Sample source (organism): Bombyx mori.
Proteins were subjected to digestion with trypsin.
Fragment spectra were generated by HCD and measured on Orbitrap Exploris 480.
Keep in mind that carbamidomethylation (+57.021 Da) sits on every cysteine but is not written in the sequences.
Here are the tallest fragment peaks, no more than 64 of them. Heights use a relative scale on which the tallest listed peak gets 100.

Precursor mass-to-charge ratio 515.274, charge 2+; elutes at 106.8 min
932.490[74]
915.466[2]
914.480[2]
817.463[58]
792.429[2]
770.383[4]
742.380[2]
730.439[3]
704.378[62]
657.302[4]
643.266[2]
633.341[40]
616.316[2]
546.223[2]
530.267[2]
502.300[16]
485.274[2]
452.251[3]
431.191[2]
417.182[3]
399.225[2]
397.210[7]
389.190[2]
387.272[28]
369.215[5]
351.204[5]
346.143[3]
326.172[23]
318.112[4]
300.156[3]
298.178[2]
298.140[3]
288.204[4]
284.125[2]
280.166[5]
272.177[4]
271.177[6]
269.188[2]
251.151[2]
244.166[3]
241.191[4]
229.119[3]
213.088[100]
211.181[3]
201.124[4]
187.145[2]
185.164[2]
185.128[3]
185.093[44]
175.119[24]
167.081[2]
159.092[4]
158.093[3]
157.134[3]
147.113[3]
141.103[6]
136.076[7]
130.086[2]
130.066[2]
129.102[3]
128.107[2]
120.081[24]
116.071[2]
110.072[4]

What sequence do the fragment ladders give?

The precursor, m/z 515.274 with charge state 2+, has neutral mass 1028.533 Da.

Reading the y ions from the C-terminus, with water plus a proton (19.018) as the start:
y1 175.119: +156.101 = R
y2 288.204: +113.085 = L/I
y3 387.272: +99.068 = V
y4 502.300: +115.028 = D
y5 633.341: +131.041 = M
y6 704.378: +71.037 = A
y7 817.463: +113.085 = L/I
y8 932.490: +115.027 = D
Mass difference, last y ion to MH+: 97.05 = P

Starting from a proton (1.007), the b series reads from the N-terminus:
b2 213.088: +212.081 = possibly D + P (order not shown)
b3 326.172: +113.084 = L/I
b4 397.210: +71.038 = A

The peptide assignment is PDLAMDVLR, for which the calculated mass is 1028.532 Da. Note that the steps do not separate L from I.

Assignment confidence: firm
Annotation: b2 at 213.09, y8 at 932.49, y6 at 704.38, y7 at 817.46, a2 at 185.09, y5 at 633.34, y3 at 387.27, y1 at 175.12, b3 at 326.17, y4 at 502.30, b4 at 397.21, y2-17 at 271.18, a4 at 369.22, internal-AMD at 318.11, y2 at 288.20, internal-DL-28 at 201.12, internal-LA at 185.13, y1-17 at 158.09, internal-MDV at 346.14, internal-DL at 229.12, internal-AMDV at 417.18, internal-LA-28 at 157.13, internal-DLA at 300.16, y4-17 at 485.27, y8-17 at 915.47, a3 at 298.18, y8-18 at 914.48, y5-17 at 616.32